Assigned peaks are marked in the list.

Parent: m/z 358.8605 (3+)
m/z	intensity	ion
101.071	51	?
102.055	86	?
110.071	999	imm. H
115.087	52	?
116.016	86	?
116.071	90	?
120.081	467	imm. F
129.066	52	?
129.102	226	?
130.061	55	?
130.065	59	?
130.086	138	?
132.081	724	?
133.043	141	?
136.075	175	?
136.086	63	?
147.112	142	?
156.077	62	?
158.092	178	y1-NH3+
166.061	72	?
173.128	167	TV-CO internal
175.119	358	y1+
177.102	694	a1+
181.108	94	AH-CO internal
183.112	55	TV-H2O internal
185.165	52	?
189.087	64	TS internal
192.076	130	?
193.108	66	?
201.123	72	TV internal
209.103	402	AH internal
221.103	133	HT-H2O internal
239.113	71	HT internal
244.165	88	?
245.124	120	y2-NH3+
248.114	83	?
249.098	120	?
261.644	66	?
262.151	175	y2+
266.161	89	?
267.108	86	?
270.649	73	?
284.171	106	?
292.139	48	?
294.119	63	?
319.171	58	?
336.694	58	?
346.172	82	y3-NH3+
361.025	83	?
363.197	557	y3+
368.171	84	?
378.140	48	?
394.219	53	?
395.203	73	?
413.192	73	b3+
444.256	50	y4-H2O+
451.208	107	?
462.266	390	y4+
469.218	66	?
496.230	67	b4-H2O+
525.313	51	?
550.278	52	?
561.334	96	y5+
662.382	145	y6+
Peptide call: [Carbamidomethyl]-FAHTVVTSR
Reliability: low
Lower-ranked matches: FAH[Carbamidomethyl]TVVTSR [very low]

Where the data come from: This one is from Rattus norvegicus. Proteins were proteolysed with trypsin.